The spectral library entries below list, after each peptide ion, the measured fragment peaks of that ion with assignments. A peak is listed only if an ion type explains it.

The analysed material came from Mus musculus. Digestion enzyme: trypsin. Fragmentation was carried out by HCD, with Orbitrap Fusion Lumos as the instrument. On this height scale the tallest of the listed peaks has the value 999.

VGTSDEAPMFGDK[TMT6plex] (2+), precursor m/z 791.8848
157.0970 31 b2
159.0761 37 GT internal
169.0969 28 AP internal
201.0867 29 EA internal
201.1054 52 PM-CO internal
203.0659 57 SD internal
229.1001 54 PM internal
230.1698 195 cleaved tag
245.0763 47 DE internal
258.1445 22 b3
314.0979 23 SDE-H2O internal
316.1138 44 DEA internal
332.1087 54 SDE internal
361.1351 27 GTSD internal
376.2755 369 y1
403.1461 46 SDEA internal
442.1929 32 b5-H2O
491.3024 56 y2
548.3242 281 y3
695.3921 336 y4
826.4325 170 y5
905.4731 38 y6-H2O
923.4850 999 y6
994.5220 154 y7
1123.5651 42 y8
1238.5911 41 y9
ID confidence: secure

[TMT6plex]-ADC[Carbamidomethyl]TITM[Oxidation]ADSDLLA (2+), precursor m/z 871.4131
219.0796 74 M[Oxidation]A internal
230.1699 111 cleaved tag
231.0795 61 TM[Oxidation]-H2O internal
249.0900 130 TM[Oxidation] internal
320.1273 66 TM[Oxidation]A internal
334.1065 68 M[Oxidation]AD internal
416.2342 170 b2
435.1542 127 TM[Oxidation]AD internal
576.2646 156 b3
649.3176 162 a4
659.3018 124 b4-H2O
677.3121 835 b4
762.4013 314 a5
772.3857 102 b5-H2O
790.3961 999 b5
863.4484 53 a6
873.4329 361 b6-H2O
891.4435 504 b6
974.4801 116 b7-CH4SO
1020.4684 64 b7-H2O
1038.4784 173 b7
1109.5162 60 b8
1160.5448 85 b9-CH4SO
1362.6028 276 b11-CH4SO
1426.6008 169 b11
ID confidence: secure